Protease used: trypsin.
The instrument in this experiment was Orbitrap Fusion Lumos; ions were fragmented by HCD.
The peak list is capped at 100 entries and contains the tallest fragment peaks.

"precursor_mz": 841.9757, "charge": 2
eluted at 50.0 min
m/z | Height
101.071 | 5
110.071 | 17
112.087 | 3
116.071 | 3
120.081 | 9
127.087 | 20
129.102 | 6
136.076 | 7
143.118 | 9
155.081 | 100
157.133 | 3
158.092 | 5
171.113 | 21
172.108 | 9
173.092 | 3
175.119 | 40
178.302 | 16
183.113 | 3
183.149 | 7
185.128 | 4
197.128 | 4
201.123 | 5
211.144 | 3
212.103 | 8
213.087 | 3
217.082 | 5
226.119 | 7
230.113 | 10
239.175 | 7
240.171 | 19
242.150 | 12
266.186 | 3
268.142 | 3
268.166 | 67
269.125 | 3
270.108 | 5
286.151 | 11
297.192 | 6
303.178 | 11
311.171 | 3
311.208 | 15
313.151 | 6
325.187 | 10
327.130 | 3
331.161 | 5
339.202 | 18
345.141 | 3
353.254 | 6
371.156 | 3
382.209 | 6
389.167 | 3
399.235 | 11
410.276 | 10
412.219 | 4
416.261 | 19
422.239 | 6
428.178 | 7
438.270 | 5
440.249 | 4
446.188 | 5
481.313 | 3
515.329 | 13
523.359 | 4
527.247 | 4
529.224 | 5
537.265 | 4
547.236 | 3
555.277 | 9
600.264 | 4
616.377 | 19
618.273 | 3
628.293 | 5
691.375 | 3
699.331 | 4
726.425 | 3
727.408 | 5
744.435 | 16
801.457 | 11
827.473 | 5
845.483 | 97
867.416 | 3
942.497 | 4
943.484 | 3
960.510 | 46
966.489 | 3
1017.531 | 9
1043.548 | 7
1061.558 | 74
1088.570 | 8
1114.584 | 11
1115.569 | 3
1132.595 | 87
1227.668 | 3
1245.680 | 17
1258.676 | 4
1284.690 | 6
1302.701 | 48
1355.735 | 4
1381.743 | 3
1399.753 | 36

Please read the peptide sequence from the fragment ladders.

Since the precursor at m/z 841.9757 has charge 2+, its neutral mass is 1681.937 Da.

Reading the y ions from the C-terminus, with water plus a proton (19.018) as the start:
y1 175.119: +156.101 = R
y2 303.178: +128.059 = Q
y3 416.261: +113.083 = L/I
y4 515.329: +99.068 = V
y5 616.377: +101.048 = T
y6 744.435: +128.058 = Q
y7 845.483: +101.048 = T
y8 960.510: +115.027 = D
y9 1061.558: +101.048 = T
y10 1132.595: +71.037 = A
y11 1245.680: +113.085 = L/I
y12 1302.701: +57.021 = G
y13 1399.753: +97.052 = P
Final y -> MH+: 283.19 = a gap (residues unknown)

b ions read from the N-terminal end; the starting point is a proton (1.007):
b2 171.113: +170.106 = possibly A + V, or G + L/I
b ion 438.270: +267.157 = a gap (residues unknown)

b 171.113 plus y 1399.753 differs from the neutral mass plus two protons by 113.09 = L/I

The steps fix {170.106}LPGLATDTQTVLQR, where a mass stands for residues that they leave open. L stands for leucine or isoleucine, which have the same mass.

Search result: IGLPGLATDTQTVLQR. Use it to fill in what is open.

170.106 Da is IG, whose residues add up to 170.106.
Total: 1681.936 Da calculated, 1681.937 Da from the precursor.

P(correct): 0.99
Matched peaks: 175.119 (y1); 303.178 (y2); 416.261 (y3); 515.329 (y4); 616.377 (y5); 744.435 (y6); 845.483 (y7); 960.510 (y8); 1061.558 (y9); 1132.595 (y10); 1245.680 (y11); 1302.701 (y12); 1399.753 (y13); 171.113 (b2); 438.270 (b5); 158.092 (y1-NH3); 286.151 (y2-NH3); 399.235 (y3-NH3); 726.425 (y6-H2O); 727.408 (y6-NH3); 827.473 (y7-H2O); 942.497 (y8-H2O); 943.484 (y8-NH3); 1043.548 (y9-H2O); 1114.584 (y10-H2O); 1115.569 (y10-NH3); 1227.668 (y11-H2O); 1284.690 (y12-H2O); 1381.743 (y13-H2O); 691.375 (y13-H2O^2); 266.186 (b3-H2O); 143.118 (a2); 410.276 (a5); 127.087 (internal PG-CO); 155.081 (internal PG); 157.133 (internal LA-CO); 173.092 (internal AT); 183.113 (internal TV-H2O); 183.149 (internal LP-CO); 185.128 (internal LA); 201.123 (internal TV); 211.144 (internal LP); 212.103 (internal TQ-H2O); 217.082 (internal TD); 230.113 (internal TQ); 242.150 (internal LQ); 268.166 (internal GLP); 313.151 (internal TQT-H2O); 325.187 (internal GLPG); 327.130 (internal DTQ-H2O); 331.161 (internal TQT); 339.202 (internal PGLA); 345.141 (internal DTQ); 389.167 (internal ATDT); 440.249 (internal PGLAT); 446.188 (internal TDTQ); 555.277 (internal PGLATD); 101.071 (imm. Q); 112.087 (imm. R-NH3)